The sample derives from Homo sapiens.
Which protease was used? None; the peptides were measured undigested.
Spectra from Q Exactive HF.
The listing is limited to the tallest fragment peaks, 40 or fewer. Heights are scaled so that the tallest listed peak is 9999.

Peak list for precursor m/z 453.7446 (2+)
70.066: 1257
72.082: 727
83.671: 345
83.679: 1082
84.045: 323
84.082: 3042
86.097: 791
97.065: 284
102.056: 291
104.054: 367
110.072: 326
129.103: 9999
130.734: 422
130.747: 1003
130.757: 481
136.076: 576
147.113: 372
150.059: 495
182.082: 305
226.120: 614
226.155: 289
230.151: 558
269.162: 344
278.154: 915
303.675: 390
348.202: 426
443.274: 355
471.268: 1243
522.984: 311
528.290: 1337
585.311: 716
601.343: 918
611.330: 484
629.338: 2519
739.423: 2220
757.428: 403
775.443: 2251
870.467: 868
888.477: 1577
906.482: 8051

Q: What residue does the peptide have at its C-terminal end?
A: Methionine (M)

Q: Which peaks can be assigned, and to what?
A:
* 150.06 = y1
* 278.15 = y2
* 471.27 = b5
* 528.29 = b6
* 629.34 = b7
* 757.43 = b8
* 611.33 = b7-H2O
* 739.42 = b8-H2O
* 443.27 = a5
* 601.34 = a7
* 906.48 = precursor
* 72.08 = immonium V
* 84.08 = immonium K-NH3
* 104.05 = immonium M

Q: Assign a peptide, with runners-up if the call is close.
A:
1) GRSAVGTKM (0.90)
2) NKRETKM (0.05)

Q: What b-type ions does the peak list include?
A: b5, b6, b7 and b8.

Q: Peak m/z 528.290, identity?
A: That's b6 at m/z 528.290, in other words the first 6 residues (GRSAVG), charge 1+.

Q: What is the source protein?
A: Zinc finger MYM-type protein 3 (ZMYM3, Q14202), residues 301 to 309.

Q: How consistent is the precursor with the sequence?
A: The m/z calculates to 453.7449, so the error is -0.7 ppm.